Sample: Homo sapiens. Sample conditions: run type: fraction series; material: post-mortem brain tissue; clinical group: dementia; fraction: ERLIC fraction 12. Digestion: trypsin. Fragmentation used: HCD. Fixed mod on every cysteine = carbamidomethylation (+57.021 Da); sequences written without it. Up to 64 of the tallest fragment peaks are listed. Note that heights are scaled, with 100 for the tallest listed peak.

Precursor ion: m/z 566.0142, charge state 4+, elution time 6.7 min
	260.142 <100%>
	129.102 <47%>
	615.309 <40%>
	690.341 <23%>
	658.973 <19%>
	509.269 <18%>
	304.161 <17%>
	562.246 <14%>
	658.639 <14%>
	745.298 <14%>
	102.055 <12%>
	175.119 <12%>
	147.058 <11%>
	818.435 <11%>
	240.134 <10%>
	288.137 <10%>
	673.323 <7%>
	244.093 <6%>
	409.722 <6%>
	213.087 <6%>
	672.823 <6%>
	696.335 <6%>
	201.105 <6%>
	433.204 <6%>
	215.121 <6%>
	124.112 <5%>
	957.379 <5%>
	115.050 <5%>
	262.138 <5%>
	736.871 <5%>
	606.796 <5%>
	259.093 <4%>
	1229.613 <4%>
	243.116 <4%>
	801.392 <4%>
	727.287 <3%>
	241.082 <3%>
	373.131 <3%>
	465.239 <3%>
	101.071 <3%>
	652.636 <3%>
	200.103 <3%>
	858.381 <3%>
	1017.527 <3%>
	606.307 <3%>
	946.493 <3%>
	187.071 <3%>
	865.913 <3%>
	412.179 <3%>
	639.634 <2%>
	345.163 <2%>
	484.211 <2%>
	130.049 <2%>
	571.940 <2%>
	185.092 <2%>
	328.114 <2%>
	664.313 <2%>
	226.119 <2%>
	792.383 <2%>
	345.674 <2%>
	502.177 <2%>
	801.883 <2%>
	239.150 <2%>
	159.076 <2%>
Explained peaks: 175.119 (y(1)), 304.161 (y(2)), 433.204 (y(3)), 562.246 (y(4)), 690.341 (y(5)), 345.674 (y(5)^2+), 818.435 (y(6)), 409.722 (y(6)^2+), 946.493 (y(7)), 1017.527 (y(8)), 509.269 (y(8)^2+), 1229.613 (y(10)), 615.309 (y(10)^2+), 672.823 (y(11)^2+), 736.871 (y(12)^2+), 801.392 (y(13)^2+), 865.913 (y(14)^2+), 639.634 (y(16)^3+), 658.639 (y(17)^3+), 696.335 (y(18)^3+), 288.137 (b(2)), 345.163 (b(3)), 465.239 (y(7)-17^2+), 606.307 (y(10)-18^2+), 606.796 (y(10)-17^2+), 664.313 (y(11)-17^2+), 792.383 (y(13)-18^2+), 147.058 (a(1)), 260.142 (a(2)), 115.050 (int GG), 159.076 (int GE-28), 185.092 (int DP-28), 187.071 (int GE), 200.103 (int AQ), 213.087 (int DP), 241.082 (int EE-18), 244.093 (int GGE), 259.093 (int EE), 328.114 (int DPD), 101.071 (immonium Q), 102.055 (immonium E), 658.973 (y(17)^3+ isotope), 673.323 (y(11)^2+ isotope)
Assignment: (carb)-MLGGEEEKDPDAQKKEEER
Match probability: 0.99
Modifications: carbamylation on the N-terminus; Calculated mass: 2260.0278 Da; Share of listed intensity explained: 76%; Taxon: Homo sapiens; Precursor neutral mass: 2260.028 Da